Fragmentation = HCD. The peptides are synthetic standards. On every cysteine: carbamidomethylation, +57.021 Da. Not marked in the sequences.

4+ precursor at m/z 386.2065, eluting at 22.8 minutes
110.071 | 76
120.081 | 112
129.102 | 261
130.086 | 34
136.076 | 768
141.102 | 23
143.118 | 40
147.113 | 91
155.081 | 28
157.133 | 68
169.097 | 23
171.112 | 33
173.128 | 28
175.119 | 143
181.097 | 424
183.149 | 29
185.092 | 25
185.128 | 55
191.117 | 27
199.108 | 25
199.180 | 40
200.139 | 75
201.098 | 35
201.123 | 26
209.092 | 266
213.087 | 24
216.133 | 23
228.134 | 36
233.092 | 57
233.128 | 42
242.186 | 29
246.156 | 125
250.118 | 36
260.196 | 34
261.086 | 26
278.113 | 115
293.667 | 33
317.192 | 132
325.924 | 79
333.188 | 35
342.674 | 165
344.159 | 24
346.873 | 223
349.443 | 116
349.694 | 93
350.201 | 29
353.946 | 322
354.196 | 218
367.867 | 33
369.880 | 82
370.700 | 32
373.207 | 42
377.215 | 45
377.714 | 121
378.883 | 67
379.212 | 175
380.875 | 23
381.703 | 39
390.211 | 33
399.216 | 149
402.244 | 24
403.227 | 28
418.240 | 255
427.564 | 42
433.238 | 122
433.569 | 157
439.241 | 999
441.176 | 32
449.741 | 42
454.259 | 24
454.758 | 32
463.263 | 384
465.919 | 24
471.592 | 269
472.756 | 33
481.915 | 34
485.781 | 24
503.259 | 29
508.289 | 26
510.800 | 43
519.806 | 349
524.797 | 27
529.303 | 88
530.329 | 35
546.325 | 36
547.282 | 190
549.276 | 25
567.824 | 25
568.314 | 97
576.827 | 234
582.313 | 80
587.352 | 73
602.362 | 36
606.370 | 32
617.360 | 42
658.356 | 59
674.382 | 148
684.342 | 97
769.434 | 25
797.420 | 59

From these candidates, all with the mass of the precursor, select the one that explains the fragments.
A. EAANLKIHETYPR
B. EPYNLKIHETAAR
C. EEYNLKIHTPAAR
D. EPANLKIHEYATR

The answer is B, EPYNLKIHETAAR.

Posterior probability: 0.99
Explained peaks: 175.119 = y1, 246.156 = y2, 317.192 = y3, 418.240 = y4, 547.282 = y5, 684.342 = y6, 342.674 = y6++, 797.420 = y7, 399.216 = y7++, 463.263 = y8++, 519.806 = y9++, 346.873 = y9+++, 576.827 = y10++, 658.356 = y11++, 439.241 = y11+++, 471.592 = y12+++, 353.946 = y12++++, 390.211 = y7-H2O++, 454.259 = y8-H2O++, 510.800 = y9-H2O++, 567.824 = y10-H2O++, 568.314 = y10-NH3++, 209.092 = b2-H2O, 199.108 = a2, 381.703 = precursor-H2O++++, 200.139 = int NL-CO, 228.134 = int NL, 242.186 = int LK, 250.118 = int YN-CO, 278.113 = int YN, 508.289 = int KIHE, 110.071 = immonium H, 136.076 = immonium Y, 354.196 = y12++++ 13C